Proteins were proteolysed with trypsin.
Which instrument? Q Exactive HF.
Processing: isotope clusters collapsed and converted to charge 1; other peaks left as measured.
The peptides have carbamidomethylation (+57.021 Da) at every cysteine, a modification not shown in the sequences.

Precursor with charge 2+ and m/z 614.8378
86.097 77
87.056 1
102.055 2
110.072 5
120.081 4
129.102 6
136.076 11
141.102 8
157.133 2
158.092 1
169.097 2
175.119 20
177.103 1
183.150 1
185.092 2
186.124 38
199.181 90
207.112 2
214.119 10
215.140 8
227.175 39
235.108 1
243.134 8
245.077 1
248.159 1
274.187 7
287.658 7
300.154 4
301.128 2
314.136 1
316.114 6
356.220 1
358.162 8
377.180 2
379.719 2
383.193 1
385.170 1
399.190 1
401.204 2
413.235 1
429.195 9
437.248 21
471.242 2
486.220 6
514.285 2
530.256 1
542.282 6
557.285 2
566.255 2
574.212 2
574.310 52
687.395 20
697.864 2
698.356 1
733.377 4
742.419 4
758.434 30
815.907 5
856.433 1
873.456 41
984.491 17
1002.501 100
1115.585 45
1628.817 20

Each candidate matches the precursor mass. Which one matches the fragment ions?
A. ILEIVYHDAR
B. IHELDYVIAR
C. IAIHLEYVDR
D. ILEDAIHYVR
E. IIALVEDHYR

Answer D: ILEDAIHYVR. Totals of matched b and y ions: 6 for A, 2 for B, 2 for C, 14 for D and 4 for E.

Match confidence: 0.99
Peak identities: 86.097 = immonium L/I | 102.055 = immonium E | 110.072 = immonium H | 136.076 = immonium Y | 158.092 = y1-17 | 175.119 = y1 | 199.181 = a2 | 215.140 = internal-LE-28 | 227.175 = b2 | 243.134 = internal-LE | 245.077 = internal-ED | 274.187 = y2 | 300.154 = internal-DAI | 301.128 = internal-HY | 316.114 = internal-EDA | 356.220 = b3 | 358.162 = internal-LED | 379.719 = y6^2 | 429.195 = internal-LEDA | 437.248 = y3 | 471.242 = b4 | 514.285 = a5 | 542.282 = b5 | 557.285 = y4-17 | 574.310 = y4 | 687.395 = y5 | 758.434 = y6 | 856.433 = y7-17 | 873.456 = y7 | 984.491 = y8-18 | 1002.501 = y8 | 1115.585 = y9